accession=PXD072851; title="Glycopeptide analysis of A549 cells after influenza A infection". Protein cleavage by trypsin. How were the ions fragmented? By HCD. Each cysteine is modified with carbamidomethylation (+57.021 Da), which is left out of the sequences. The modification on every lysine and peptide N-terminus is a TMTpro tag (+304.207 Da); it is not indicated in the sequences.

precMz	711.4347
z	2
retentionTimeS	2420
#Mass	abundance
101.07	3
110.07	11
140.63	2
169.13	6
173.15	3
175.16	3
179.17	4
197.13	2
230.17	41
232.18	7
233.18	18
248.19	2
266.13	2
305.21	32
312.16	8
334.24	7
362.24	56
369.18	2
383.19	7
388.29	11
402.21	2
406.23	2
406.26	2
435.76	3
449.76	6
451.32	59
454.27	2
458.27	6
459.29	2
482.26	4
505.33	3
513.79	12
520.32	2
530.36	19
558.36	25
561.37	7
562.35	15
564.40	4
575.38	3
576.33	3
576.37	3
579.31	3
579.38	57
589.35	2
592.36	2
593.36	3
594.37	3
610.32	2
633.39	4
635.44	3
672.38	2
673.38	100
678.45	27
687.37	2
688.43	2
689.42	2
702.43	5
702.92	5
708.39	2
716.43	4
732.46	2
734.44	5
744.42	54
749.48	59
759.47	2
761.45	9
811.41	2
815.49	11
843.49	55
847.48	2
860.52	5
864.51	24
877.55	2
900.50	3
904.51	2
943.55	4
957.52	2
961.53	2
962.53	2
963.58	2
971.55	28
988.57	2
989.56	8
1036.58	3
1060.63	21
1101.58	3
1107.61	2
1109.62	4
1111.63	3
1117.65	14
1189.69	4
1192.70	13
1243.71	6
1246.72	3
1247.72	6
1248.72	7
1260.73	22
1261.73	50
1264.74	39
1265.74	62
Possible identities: {"GPVDAVQK": "secure"}
Elemental formula: C51[13C]14H110N12[15N]4O18; Monoisotopic mass: 1420.8535 Da; Precursor error: +0.9 ppm; Explained intensity: 60%; Bonds covered: 7 of 7; From protein: Plexin-B2 (PLXNB2, O15031); Species: Homo sapiens; Order taken from the database: none
Peak assignments:
m/z 101.07: Q immonium
m/z 169.13: internal PV-CO
m/z 197.13: internal PV
m/z 305.21: intact tag
m/z 312.16: internal PVD
m/z 334.24: a1
m/z 362.24: b1
m/z 383.19: internal PVDA
m/z 451.32: y1
m/z 459.29: b2
m/z 482.26: internal PVDAV
m/z 530.36: a3
m/z 558.36: b3
m/z 561.37: y2-H2O
m/z 562.35: y2-NH3
m/z 579.38: y2
m/z 610.32: internal PVDAVQ
m/z 673.38: b4
m/z 678.45: y3
m/z 702.43: parent-H2O 2+
m/z 702.92: parent-NH3 2+
m/z 716.43: a5
m/z 732.46: y4-NH3
m/z 744.42: b5
m/z 749.48: y4
m/z 815.49: a6
m/z 843.49: b6
m/z 847.48: y5-NH3
m/z 864.51: y5
m/z 943.55: a7
m/z 963.58: y6
m/z 971.55: b7
m/z 1060.63: y7
Further peaks fit a co-eluting peptide: TVQQHQMVNQALK, 3+, precursor 711.74. Ions: b2 505.33, y2 564.40, b3 633.39, y3 635.44, b4 761.45, y5 877.55